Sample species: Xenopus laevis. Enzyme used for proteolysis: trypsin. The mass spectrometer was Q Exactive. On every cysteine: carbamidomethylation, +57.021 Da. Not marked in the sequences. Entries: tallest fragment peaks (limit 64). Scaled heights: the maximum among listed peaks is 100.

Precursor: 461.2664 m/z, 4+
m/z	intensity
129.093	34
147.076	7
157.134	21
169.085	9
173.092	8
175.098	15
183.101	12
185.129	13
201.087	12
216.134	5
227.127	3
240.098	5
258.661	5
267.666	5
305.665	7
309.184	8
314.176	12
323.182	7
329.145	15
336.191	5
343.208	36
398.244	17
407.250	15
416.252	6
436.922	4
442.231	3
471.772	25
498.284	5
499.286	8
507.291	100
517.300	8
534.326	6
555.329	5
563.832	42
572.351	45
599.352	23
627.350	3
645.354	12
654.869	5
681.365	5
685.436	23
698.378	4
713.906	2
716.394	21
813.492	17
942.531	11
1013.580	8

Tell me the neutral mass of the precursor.
Using (m/z − 1.00728) × 4, the mass is 1841.036 Da.

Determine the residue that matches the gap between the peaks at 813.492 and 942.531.
gap=129.039; residue=glutamate (E); residue mass=129.043

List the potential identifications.
  SSKLTQALAEQLTKPAR: 0.99

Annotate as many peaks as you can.
147.076 [a2], 157.134 [internal-AL-CO], 173.092 [internal-AE-CO], 185.129 [internal-AL], 201.087 [internal-AE], 216.134 [internal-SK], 314.176 [b6-H2O++], 323.182 [b6++], 329.145 [internal-AEQ], 343.208 [y3], 398.244 [b4-H2O], 407.250 [y7++], 416.252 [b4], 442.231 [internal-LAEQ], 471.772 [y8++], 498.284 [y9-H2O++], 499.286 [b5-H2O], 507.291 [y9++], 517.300 [b5], 555.329 [y5-NH3], 563.832 [y10++], 572.351 [y5], 599.352 [y11++], 627.350 [b6-H2O], 645.354 [b6], 654.869 [y12-NH3++], 685.436 [y6], 698.378 [b7-H2O], 713.906 [y13++], 716.394 [b7], 813.492 [y7], 942.531 [y8], 1013.580 [y9]

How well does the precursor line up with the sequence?
theoretical_mz=461.2665; error=-0.3 ppm.

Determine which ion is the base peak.
The signal at m/z 507.291 corresponds to y9++, namely the last 9 residues (AEQLTKPAR), charge 2+.

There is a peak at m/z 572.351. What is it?
m/z 572.351 is assigned as y5, that is, the last 5 residues (TKPAR), charge 1+.